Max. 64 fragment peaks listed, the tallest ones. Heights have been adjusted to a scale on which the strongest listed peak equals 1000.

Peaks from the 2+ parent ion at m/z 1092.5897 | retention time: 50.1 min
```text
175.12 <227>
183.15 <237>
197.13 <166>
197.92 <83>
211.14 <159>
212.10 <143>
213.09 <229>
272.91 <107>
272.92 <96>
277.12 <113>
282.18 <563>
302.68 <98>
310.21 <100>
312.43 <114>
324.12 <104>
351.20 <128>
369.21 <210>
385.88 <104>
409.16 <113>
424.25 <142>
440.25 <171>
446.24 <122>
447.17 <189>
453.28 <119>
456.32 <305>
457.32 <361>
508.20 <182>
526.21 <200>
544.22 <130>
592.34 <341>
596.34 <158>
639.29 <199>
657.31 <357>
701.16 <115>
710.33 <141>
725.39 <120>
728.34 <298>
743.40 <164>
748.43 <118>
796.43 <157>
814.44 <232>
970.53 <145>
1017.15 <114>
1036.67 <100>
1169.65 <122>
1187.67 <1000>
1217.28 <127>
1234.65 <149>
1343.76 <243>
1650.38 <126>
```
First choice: [Acetyl]-STESPLAIGVPGTIAGVFAVQK [uncertain]
Precursor neutral mass: 2183.165 Da
Ion assignments: {"213.09": "b2-H2O", "282.18": "internal-PLA", "369.21": "internal-SPLA", "440.25": "internal-PGTIA", "446.24": "internal-FAVQ", "447.17": "b4", "526.21": "b5-H2O", "544.22": "b5", "592.34": "y5", "639.29": "b6-H2O", "657.31": "b6", "710.33": "b7-H2O", "728.34": "b7", "748.43": "y7", "1169.65": "y12-H2O", "1187.67": "y12", "1343.76": "y14"}

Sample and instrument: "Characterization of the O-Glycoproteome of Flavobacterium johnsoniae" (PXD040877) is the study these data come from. Organism(s): Flavobacterium johnsoniae UW101. Sample conditions: strain: UW101; material: soluble fraction; extract: SDS-PAGE gel bands, trypsin digest. Digestion was done with trypsin. Instrument | Orbitrap Fusion Lumos.